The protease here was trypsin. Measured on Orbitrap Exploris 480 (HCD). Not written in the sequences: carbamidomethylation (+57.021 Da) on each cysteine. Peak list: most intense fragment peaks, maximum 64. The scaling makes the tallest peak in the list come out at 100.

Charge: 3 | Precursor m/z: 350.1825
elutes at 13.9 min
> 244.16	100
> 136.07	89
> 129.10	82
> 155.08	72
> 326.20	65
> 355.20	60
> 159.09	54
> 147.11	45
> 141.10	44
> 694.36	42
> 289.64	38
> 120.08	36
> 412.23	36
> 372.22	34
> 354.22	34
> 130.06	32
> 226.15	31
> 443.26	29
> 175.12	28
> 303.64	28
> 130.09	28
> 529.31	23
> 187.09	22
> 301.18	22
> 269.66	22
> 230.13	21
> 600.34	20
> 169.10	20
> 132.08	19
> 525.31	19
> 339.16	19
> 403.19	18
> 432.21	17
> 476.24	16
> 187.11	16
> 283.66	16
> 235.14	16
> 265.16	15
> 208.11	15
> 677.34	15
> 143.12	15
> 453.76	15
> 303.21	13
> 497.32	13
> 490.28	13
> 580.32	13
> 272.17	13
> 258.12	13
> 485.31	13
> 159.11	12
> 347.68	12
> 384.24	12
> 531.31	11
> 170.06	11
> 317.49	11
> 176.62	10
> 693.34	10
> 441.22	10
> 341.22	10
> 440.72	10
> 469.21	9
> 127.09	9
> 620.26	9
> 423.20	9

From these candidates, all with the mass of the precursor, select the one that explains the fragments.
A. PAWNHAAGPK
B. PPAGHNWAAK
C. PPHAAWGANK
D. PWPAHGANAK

A, namely PAWNHAAGPK.

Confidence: firm, 99%
Peak identities:
129.10,y1-H2O
130.09,y1-NH3
141.10,a2
147.11,y1
159.09,immonium W
169.10,b2
226.15,y2-H2O
244.16,y2
301.18,y3
303.64,b5++
339.16,b6++
347.68,y7++
355.20,y4-NH3
372.22,y4
403.19,b8++
432.21,y8-NH3++
440.72,y8++
441.22,a4
443.26,y5
469.21,b4
476.24,y9++
580.32,y6
694.36,y7